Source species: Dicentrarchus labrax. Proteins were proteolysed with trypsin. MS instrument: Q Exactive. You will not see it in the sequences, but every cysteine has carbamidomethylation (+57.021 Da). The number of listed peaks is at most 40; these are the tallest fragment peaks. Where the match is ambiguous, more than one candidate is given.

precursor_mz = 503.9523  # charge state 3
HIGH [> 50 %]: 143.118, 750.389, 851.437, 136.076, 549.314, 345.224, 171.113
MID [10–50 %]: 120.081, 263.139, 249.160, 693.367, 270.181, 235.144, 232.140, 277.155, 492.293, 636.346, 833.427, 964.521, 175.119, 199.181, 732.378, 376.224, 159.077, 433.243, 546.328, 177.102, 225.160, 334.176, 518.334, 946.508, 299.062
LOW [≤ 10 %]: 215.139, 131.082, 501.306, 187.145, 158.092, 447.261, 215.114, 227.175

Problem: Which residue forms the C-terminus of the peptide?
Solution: Arginine, R.

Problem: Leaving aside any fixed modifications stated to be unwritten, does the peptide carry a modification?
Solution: No.

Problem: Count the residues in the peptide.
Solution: Length: 15 residues.

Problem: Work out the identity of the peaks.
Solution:
m/z 175.12: y1+
m/z 232.14: y2+
m/z 345.22: y3+
m/z 492.29: y4+
m/z 549.31: y5+
m/z 636.35: y6+
m/z 693.37: y7+
m/z 750.39: y8+
m/z 851.44: y9+
m/z 964.52: y10+
m/z 171.11: b2+
m/z 270.18: b3+
m/z 433.24: b4+
m/z 546.33: b5+
m/z 158.09: y1-NH3+
m/z 215.11: y2-NH3+
m/z 732.38: y8-H2O+
m/z 833.43: y9-H2O+
m/z 946.51: y10-H2O+
m/z 143.12: a2+
m/z 518.33: a5+
m/z 131.08: int(TG-CO)
m/z 159.08: int(TG)
m/z 187.15: int(IT-CO)
m/z 199.18: int(LI-CO)
m/z 215.14: int(IT)
m/z 227.18: int(LI)
m/z 235.14: int(VY-CO)
m/z 249.16: int(YL-CO)
m/z 263.14: int(VY)
m/z 277.16: int(YL)
m/z 376.22: int(LVY)
m/z 120.08: immonium F
m/z 136.08: immonium Y

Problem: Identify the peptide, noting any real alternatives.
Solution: GLVYLITGGSGFLGR
Assignment confidence: 0.99

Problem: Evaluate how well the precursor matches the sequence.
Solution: Expected m/z 503.9523; deviation 0.0 ppm.

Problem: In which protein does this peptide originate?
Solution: Hydroxy-delta-5-steroid dehydrogenase, 3 beta- and steroid delta-isomerase (hsd3b7, A0A8C4ES60), residues 7 to 21; the same sequence is also encoded elsewhere (other genes: 1).

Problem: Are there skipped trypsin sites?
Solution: No missed cleavages.